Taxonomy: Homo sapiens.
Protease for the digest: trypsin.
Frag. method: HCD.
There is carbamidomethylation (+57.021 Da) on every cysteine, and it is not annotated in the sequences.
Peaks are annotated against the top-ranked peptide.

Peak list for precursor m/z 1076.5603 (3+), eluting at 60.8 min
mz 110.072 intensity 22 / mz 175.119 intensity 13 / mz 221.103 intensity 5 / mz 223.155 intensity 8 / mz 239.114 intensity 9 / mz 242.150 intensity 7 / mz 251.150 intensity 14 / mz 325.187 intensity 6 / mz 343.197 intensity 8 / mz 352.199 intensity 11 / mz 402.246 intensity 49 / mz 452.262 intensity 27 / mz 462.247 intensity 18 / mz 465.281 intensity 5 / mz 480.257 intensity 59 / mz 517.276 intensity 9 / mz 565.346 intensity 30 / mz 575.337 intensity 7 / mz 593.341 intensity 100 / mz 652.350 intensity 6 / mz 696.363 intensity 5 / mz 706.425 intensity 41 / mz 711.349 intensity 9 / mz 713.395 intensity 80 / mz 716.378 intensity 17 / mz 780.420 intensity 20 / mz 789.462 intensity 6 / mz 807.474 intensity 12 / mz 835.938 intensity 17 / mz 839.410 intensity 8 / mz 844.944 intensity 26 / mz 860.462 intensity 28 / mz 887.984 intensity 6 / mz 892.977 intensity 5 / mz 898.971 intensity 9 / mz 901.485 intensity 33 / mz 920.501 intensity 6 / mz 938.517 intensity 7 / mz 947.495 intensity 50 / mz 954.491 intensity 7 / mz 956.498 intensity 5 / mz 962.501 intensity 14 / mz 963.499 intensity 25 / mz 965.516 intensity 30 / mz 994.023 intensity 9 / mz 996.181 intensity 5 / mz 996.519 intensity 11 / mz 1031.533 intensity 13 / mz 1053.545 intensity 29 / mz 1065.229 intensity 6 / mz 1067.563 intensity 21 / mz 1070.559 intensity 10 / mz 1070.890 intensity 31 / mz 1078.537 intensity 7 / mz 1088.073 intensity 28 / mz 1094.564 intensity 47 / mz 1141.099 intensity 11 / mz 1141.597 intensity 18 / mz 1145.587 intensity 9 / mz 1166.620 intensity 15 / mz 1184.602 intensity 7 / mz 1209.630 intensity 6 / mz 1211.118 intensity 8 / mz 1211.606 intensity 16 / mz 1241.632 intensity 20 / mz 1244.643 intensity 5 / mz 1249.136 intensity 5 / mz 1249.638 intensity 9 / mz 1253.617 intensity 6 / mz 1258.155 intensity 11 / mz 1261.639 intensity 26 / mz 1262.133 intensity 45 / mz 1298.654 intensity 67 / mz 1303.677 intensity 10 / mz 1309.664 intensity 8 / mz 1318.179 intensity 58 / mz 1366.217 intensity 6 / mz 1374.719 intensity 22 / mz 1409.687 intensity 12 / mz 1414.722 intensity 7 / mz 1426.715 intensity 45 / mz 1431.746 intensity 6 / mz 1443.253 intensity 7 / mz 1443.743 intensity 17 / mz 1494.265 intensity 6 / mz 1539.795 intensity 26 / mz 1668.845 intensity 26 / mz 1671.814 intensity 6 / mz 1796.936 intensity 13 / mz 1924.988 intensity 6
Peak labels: 110.072 [imm. H], 175.119 [y1], 221.103 [int. TH-H2O], 223.155 [int. HI-CO], 239.114 [int. TH], 242.150 [b3], 251.150 [int. HI], 325.187 [b4-H2O], 343.197 [b4], 352.199 [int. LTH], 402.246 [y3], 452.262 [a5], 462.247 [b5-H2O], 465.281 [int. LTHI], 480.257 [b5], 517.276 [y4], 565.346 [a6], 575.337 [b6-H2O], 593.341 [b6], 652.350 [b12++], 696.363 [y6-NH3], 706.425 [b7], 713.395 [y6], 716.378 [b13++], 780.420 [b14++], 789.462 [b8-H2O], 807.474 [b8], 835.938 [b15-H2O++], 844.944 [b15++], 860.462 [y7], 892.977 [b16-NH3++], 898.971 [y15++], 901.485 [b16++], 920.501 [b9-H2O], 938.517 [b9], 947.495 [y8], 954.491 [y16-NH3++], 956.498 [b17-H2O++], 965.516 [b17++], 994.023 [b18++], 996.181 [y25+++], 996.519 [y25+++ M+1], 1031.533 [y17++], 1053.545 [b10], 1067.563 [b19++], 1070.559 [parent-H2O+++], 1070.890 [parent-NH3+++], 1088.073 [y18++], 1094.564 [y9], 1141.099 [b20++], 1141.597 [b20++ M+1], 1145.587 [y19++], 1166.620 [b11], 1184.602 [b21++], 1211.118 [y20++], 1241.632 [y10], 1249.136 [b22-H2O++], 1249.638 [b22-NH3++], 1258.155 [b22++], 1261.639 [y21++], 1262.133 [y21++ M+1], 1298.654 [y11], 1303.677 [b12], 1309.664 [y22-NH3++], 1318.179 [y22++], 1366.217 [y23-NH3++], 1374.719 [y23++], 1409.687 [y12-NH3], 1414.722 [b13-NH3], 1426.715 [y12], 1431.746 [b13], 1443.253 [y24++], 1443.743 [y24++ M+1], 1539.795 [y13], 1668.845 [y14], 1796.936 [y15], 1924.988 [y16]
Suggested sequence: AGLTHIITMDLHQKEIQGFFSFPVDNLR (prob. 0.99)
Modified residues: none; Theoretical neutral mass: 3226.6597 Da; Protein: Phosphoribosyl pyrophosphate synthase-associated protein 1 (PRPSAP1, Q14558); Location: 125-152; Measured neutral mass: 3226.659 Da